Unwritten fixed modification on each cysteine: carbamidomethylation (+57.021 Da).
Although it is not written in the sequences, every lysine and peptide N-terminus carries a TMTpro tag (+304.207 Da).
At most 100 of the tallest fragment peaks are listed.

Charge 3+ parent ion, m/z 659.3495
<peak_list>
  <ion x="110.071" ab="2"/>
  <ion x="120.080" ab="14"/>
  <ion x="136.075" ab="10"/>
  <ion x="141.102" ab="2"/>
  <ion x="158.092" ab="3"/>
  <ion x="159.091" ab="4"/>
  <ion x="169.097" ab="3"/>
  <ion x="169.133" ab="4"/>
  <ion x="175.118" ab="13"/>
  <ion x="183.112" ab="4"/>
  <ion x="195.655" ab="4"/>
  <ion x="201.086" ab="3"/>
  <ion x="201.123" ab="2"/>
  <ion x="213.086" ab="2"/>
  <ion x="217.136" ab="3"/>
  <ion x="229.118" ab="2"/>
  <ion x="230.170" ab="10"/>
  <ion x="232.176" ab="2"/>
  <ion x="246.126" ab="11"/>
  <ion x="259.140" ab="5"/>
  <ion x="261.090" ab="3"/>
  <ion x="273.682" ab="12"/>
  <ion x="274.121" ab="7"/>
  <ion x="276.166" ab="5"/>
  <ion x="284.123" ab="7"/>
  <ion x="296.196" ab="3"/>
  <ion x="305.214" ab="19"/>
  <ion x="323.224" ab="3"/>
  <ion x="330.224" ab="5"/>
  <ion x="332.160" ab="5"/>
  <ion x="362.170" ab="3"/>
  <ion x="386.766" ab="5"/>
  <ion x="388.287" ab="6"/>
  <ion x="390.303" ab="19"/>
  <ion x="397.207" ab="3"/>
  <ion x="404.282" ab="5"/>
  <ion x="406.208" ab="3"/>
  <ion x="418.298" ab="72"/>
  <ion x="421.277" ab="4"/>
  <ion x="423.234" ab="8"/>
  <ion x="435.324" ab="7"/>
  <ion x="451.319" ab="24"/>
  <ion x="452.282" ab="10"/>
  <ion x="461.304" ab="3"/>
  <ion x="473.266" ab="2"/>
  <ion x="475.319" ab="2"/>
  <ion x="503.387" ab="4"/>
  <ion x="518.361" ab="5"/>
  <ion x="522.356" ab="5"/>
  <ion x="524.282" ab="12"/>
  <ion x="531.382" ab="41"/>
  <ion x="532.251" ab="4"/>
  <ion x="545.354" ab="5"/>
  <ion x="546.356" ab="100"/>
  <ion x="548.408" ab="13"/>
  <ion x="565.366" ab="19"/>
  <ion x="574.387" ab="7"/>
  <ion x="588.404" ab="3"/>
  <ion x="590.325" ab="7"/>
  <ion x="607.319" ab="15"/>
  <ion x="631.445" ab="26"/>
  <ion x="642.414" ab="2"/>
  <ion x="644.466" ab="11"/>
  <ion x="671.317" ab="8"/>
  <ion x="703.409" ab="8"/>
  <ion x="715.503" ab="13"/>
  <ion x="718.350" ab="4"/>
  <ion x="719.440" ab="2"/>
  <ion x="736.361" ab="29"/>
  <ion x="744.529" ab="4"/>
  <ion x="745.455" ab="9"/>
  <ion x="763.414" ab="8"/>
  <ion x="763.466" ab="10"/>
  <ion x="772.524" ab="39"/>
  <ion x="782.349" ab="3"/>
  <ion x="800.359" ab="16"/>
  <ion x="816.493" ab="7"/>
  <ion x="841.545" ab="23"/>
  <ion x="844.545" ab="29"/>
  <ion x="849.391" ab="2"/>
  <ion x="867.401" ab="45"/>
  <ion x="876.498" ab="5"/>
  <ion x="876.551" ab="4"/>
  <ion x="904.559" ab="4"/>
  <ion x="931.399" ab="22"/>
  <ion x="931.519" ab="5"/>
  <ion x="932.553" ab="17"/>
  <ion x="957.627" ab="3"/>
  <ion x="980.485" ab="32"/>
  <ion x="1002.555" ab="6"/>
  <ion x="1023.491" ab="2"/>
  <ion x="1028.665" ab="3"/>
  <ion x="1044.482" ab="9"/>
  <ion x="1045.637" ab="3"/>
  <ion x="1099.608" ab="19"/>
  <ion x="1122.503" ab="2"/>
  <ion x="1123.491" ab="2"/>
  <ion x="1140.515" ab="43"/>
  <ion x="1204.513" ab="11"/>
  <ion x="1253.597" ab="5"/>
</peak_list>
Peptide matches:
1. IQLLCLMEM(ox)TFTR - 99%
Molecular formula: C80[13C]7H147N19[15N]2O24S3
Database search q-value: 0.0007
Protein match: 26S proteasome non-ATPase regulatory subunit 13 (Psmd13, Q9WVJ2)
Species: Mus musculus
Order not fixed by the main ion series: none
Interpreted peaks: 120.080 -> imm F; 158.092 -> y1-NH3; 175.118 -> y1; 259.140 -> y2-NH3; 276.166 -> y2; 305.214 -> tag ion; 390.303 -> a1; 406.208 -> y3-NH3; 418.298 -> b1; 423.234 -> y3; 518.361 -> a2; 524.282 -> y4; 546.356 -> b2; 607.319 -> y5-CH4SO; 631.445 -> a3; 642.414 -> b3-NH3; 671.317 -> y5; 736.361 -> y6-CH4SO; 744.529 -> a4; 772.524 -> b4; 782.349 -> y6-H2O; 800.359 -> y6; 867.401 -> y7-CH4SO; 904.559 -> a5; 931.399 -> y7; 932.553 -> b5; 980.485 -> y8-CH4SO; 1044.482 -> y8; 1045.637 -> b6; 1140.515 -> y9-CH4SO; 1204.513 -> y9; 1253.597 -> y10-CH4SO

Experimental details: The sample originates from Mus musculus. Experimental condition: material: chondrocytes; extract: total protein (unenriched); fraction: 03. Proteins were cut into peptides with trypsin. The spectra were recorded on Orbitrap Fusion Lumos.